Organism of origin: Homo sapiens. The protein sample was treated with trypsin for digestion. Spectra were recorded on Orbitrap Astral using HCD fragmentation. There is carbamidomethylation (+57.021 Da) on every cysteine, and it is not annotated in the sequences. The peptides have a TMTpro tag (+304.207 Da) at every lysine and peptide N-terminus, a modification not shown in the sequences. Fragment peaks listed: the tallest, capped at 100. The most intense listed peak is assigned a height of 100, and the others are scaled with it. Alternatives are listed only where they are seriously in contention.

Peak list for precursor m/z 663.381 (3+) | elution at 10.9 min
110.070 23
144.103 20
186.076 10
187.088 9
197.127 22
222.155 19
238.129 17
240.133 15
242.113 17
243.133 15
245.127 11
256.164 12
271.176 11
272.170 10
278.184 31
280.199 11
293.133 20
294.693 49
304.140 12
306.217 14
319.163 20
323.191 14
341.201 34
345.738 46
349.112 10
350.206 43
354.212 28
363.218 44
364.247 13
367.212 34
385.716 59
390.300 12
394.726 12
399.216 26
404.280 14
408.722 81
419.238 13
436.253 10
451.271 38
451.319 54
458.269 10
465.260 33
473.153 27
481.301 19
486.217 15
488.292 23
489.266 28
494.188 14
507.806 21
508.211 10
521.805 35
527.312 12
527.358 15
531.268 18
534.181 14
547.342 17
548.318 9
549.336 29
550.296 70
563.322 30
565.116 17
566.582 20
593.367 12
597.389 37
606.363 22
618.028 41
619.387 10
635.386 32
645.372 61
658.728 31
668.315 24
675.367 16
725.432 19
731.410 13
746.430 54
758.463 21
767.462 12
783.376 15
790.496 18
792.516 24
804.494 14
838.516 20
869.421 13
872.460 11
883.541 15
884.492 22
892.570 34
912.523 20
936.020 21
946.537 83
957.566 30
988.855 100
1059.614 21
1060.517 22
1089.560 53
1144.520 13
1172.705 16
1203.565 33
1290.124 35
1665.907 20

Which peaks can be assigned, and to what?
451.271 = y3+ +LYR; 548.318 = y4+ +P; 645.372 = y5+ +P; 323.191 = y5++; 758.463 = y6+ +L; 946.537 = y8+ +TS; 1059.614 = y9+ +L; 1172.705 = y10+ +L; 278.184 = b2++ +LH; 408.722 = b4++ +TC; 465.260 = b5++ +L; 521.805 = b6++ +L; 563.322 = b7-H2O++; 390.300 = a1+; 527.358 = a2+; 110.070 = immonium H

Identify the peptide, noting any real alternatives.
LHTCLLTSLPPLYR [0.99]